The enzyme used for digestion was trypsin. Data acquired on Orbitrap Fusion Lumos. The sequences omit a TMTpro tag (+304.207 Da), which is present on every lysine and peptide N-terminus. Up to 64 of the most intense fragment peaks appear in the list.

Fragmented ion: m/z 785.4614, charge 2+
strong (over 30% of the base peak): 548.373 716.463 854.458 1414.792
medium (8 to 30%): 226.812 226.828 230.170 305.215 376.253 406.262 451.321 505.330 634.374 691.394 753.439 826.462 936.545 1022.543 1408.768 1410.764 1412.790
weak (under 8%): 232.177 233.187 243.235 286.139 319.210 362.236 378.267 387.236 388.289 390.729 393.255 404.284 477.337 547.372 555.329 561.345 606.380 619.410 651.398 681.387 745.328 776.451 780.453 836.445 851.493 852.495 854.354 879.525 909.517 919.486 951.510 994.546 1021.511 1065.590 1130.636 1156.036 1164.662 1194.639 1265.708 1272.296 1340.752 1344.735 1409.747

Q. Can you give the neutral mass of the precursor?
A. 1568.908 Da = 2 × (m/z − 1.00728).

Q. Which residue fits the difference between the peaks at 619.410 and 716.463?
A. Peak-to-peak difference 97.053; matches proline (P), residue mass 97.053.

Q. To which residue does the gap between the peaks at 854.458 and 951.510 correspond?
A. Gap 97.052: proline (P), residue mass 97.053.

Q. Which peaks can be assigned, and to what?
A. [(451.321, "y1 +K"), (548.373, "y2 +P"), (619.410, "y3 +A"), (716.463, "y4 +P"), (879.525, "y5 +Y"), (936.545, "y6 +G"), (1065.590, "y7 +E"), (1164.662, "y8 +V"), (406.262, "b1 +T"), (505.330, "b2 +V"), (634.374, "b3 +E"), (691.394, "b4 +G"), (854.458, "b5 +Y"), (951.510, "b6 +P"), (1022.543, "b7 +A"), (836.445, "b5-H2O"), (378.267, "a1"), (477.337, "a2"), (606.380, "a3"), (826.462, "a5"), (994.546, "a7"), (776.451, "prec-H2O(2+)"), (286.139, "int(VEG)"), (305.215, "tag ion")]

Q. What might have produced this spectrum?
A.
1. TVEGYPAPK	99%

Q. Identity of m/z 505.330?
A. m/z 505.330 corresponds to b2, i.e. the first 2 residues (TV), charge 1+.

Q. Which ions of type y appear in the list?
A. y1, y2, y3, y4, y5, y6, y7 and y8.

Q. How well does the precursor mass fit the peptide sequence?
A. The calculated m/z is 785.4602, so the error is +1.5 ppm.

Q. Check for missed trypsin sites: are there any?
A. It has none.